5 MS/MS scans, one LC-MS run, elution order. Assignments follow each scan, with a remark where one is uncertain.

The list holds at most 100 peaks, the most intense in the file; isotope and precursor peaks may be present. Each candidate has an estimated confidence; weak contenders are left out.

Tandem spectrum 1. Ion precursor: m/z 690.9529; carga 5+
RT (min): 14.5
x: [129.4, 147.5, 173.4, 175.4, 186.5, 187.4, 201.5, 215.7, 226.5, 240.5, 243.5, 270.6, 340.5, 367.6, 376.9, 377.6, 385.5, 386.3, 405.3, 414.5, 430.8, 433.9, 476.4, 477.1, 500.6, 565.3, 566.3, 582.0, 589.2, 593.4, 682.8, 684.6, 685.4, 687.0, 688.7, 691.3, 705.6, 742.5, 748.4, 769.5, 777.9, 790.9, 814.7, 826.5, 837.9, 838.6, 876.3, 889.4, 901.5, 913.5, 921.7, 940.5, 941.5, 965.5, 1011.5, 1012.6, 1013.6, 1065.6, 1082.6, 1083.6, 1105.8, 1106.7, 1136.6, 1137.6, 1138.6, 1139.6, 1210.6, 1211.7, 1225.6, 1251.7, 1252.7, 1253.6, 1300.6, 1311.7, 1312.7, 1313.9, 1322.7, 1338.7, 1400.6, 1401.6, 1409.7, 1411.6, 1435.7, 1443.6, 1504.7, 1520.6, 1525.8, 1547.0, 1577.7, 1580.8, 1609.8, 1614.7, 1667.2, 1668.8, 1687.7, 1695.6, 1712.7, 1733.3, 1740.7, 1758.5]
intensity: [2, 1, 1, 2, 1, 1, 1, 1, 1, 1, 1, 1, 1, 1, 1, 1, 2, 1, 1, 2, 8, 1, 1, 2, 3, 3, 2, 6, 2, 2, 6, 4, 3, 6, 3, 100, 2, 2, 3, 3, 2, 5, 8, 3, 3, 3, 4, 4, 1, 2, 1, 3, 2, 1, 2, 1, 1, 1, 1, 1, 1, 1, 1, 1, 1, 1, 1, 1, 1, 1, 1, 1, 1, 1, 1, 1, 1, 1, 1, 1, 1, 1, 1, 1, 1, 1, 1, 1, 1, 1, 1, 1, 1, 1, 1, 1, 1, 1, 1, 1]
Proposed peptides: none found

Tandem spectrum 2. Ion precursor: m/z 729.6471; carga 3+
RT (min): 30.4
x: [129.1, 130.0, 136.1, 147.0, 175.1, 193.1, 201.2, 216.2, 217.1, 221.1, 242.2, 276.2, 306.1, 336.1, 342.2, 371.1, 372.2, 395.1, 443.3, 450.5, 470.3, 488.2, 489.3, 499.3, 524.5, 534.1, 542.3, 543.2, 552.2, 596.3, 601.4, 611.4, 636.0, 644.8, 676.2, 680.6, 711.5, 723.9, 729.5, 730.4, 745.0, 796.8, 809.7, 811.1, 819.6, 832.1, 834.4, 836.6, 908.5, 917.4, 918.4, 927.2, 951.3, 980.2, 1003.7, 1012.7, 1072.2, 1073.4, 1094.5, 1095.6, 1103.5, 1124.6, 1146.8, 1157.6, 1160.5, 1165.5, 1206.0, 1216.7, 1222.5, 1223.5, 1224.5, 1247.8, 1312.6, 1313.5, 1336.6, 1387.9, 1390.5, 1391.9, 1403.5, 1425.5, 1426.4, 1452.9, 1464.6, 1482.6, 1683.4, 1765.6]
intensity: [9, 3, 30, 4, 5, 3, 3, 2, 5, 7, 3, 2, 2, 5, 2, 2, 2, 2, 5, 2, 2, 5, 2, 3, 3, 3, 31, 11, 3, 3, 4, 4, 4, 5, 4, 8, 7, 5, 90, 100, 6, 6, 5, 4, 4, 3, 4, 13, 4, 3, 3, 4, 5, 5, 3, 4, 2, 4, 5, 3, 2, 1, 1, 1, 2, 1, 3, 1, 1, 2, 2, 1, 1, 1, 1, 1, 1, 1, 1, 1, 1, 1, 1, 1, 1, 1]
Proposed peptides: none found

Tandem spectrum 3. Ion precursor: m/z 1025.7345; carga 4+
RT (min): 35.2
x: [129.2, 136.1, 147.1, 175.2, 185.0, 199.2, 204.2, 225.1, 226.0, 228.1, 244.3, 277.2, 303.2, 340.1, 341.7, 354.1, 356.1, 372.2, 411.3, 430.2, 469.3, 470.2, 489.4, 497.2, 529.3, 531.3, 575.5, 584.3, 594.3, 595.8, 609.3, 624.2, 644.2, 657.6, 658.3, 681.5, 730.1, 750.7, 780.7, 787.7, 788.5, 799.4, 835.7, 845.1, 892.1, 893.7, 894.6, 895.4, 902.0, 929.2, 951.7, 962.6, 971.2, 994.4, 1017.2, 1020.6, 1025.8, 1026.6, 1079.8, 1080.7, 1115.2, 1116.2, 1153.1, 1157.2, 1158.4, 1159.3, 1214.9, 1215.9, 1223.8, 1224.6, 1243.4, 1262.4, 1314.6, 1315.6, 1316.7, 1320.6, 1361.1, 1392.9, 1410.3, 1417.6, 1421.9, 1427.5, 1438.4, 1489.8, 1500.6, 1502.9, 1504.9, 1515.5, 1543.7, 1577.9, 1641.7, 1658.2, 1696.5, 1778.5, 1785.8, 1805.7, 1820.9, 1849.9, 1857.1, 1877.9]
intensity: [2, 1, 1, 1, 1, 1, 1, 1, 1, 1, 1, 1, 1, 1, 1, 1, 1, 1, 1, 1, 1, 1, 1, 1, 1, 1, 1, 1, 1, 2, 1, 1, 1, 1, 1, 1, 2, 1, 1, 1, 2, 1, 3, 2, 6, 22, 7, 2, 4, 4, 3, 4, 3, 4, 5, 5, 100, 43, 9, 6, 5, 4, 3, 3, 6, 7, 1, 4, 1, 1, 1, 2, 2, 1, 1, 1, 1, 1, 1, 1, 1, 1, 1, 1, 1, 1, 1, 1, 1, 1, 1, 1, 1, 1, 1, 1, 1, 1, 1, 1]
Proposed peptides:
1) ADKDVDAGRGEEAPEELSAGAEDPGANPQEDVQRPPAPGR picked at isotope +2 (prob. 90%)
Source protein: ATP-dependent RNA helicase DDX51 (Ddx51, Q6P9R1)
Species: Mus musculus
Order taken from the database: A1-K3, A7-E12, P14-E16, G20-D23, G25-D31, V32-R34, P36-G39
Peak annotations:
* 175.2 = y1
* 430.2 = b4
* 489.4 = y9^2
* 497.2 = y5
* 529.3 = b5
* 594.3 = y6
* 644.2 = b6
* 835.7 = b16^2
* 845.1 = y16^2
* 892.1 = b17^2
* 893.7 = y17^2
* 929.2 = y27^3
* 971.2 = b19^2
* 1079.8 = y21^2
* 1115.2 = y22^2
* 1157.2 = b23^2
* 1158.4 = y23^2
* 1223.8 = y36^3
* 1243.4 = b12
* 1262.4 = y37^3
* 1314.6 = b13
* 1315.6 = b13 iso1
* 1392.9 = y27^2

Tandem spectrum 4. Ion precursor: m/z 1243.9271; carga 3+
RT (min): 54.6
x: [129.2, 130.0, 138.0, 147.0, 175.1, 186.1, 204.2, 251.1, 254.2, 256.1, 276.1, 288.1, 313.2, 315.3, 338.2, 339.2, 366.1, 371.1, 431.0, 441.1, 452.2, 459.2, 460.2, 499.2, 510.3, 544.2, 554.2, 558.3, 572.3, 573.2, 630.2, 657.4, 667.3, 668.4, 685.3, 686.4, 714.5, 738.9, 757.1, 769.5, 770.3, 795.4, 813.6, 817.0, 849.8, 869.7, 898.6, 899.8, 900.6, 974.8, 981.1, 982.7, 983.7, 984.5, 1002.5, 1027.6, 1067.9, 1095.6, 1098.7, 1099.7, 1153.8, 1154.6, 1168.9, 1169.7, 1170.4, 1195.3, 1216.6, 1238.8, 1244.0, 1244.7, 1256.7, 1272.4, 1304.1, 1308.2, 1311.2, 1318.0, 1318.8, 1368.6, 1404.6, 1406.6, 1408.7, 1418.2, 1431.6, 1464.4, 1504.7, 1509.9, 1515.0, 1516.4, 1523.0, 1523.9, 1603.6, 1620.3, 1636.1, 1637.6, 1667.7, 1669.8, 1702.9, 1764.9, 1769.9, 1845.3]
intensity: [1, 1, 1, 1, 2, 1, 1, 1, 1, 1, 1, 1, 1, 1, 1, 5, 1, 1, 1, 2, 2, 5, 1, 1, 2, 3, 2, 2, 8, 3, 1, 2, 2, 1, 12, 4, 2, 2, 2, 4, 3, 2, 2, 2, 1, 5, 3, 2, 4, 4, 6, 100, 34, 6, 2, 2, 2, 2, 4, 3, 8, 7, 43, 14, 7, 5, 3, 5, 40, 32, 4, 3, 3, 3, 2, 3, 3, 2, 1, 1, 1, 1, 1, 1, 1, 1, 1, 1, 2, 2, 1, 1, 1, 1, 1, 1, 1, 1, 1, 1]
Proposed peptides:
1) SFSHLLPSPEPSPEGSYVGQHSQGLGGHYADSYLK picked at isotope +1 (prob. 60%)
Peak annotations:
* 441.1 = b4-H2O
* 459.2 = b4
* 460.2 = b4 iso1
* 510.3 = y4
* 572.3 = b5
* 573.2 = b5 iso1
* 667.3 = b6-H2O
* 685.3 = b6
* 686.4 = b6 iso1
* 869.7 = b8
* 900.6 = y17-H2O^2
* 1168.9 = y22-NH3^2
* 1318.0 = y25^2

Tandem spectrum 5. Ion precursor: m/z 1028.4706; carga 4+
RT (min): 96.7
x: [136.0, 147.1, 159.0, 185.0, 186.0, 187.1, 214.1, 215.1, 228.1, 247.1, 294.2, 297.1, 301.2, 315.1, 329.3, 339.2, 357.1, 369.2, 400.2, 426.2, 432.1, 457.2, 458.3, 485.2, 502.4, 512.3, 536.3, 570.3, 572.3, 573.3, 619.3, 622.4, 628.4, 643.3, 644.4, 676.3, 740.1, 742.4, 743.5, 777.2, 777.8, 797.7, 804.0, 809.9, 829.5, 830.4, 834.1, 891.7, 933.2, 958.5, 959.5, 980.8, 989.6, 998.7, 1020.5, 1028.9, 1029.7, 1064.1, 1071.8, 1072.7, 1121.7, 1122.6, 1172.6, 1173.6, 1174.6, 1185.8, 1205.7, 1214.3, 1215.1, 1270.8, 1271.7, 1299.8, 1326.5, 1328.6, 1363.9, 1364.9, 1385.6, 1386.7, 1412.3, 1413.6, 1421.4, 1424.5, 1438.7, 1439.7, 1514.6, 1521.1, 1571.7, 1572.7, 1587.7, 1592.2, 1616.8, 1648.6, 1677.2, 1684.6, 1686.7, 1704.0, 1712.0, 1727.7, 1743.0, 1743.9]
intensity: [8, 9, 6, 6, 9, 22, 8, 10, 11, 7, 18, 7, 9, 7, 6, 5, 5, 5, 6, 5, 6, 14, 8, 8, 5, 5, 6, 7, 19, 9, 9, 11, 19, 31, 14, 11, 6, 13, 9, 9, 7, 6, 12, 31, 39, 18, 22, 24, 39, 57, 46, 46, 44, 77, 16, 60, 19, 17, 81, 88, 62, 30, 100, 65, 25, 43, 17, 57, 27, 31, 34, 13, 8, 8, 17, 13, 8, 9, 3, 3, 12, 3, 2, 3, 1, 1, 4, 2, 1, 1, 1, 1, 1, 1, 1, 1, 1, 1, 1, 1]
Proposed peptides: no peptide assigned

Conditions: The sample is from Mus musculus. Experimental condition: strain: TX1072 female embryonic stem cell line or derived clone; material: embryonic stem cell nuclear extract; extract: anti-FLAG immunoprecipitation, on-bead digest. Proteolysis: trypsin. Instrument: Orbitrap Fusion (fragmentation by HCD). Fragments were measured at unit resolution, so match them within 0.5 m/z.